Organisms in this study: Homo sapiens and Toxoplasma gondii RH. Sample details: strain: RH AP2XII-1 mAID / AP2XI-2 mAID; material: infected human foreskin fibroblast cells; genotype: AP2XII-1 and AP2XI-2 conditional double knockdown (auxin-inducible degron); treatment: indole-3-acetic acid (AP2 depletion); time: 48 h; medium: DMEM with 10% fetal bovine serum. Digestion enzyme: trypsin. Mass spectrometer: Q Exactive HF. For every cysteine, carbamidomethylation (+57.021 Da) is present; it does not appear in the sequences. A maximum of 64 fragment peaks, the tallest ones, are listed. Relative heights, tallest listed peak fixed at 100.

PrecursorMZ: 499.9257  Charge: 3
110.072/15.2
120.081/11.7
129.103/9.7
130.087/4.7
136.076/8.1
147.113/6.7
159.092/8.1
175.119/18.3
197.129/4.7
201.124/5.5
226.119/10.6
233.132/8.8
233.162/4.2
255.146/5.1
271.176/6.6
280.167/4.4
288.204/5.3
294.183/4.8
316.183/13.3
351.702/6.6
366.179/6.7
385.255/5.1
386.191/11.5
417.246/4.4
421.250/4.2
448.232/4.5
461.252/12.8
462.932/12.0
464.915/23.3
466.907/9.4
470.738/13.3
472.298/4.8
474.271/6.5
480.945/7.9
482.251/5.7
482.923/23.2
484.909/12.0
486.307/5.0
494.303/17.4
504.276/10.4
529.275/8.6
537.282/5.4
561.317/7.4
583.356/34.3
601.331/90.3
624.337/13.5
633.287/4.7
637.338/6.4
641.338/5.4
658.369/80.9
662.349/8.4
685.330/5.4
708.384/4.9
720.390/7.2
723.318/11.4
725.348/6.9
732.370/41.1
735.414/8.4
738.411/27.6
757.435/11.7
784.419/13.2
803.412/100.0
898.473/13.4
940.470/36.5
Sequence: M(ox)LSPLHAMPSLER
Match probability: 0.98
Formula: C64H108N18O19S2 | Calculated monoisotopic mass: 1496.7480 Da | Precursor mass error: +4.9 ppm | Matched intensity: 37% | Bonds covered: 7 of 12 | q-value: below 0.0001 | Taxon: Toxoplasma gondii | Observed mass: 1496.755 Da | Residues the ladder does not order: M1-L5, L11-E12
Interpreted peaks: 175.12 [y1], 417.25 [y3], 504.28 [y4], 601.33 [y5], 732.37 [y6], 803.41 [y7], 940.47 [y8], 470.74 [y8^2], 197.13 [b2-CH4SO], 233.13 [a2], 110.07 [immonium H]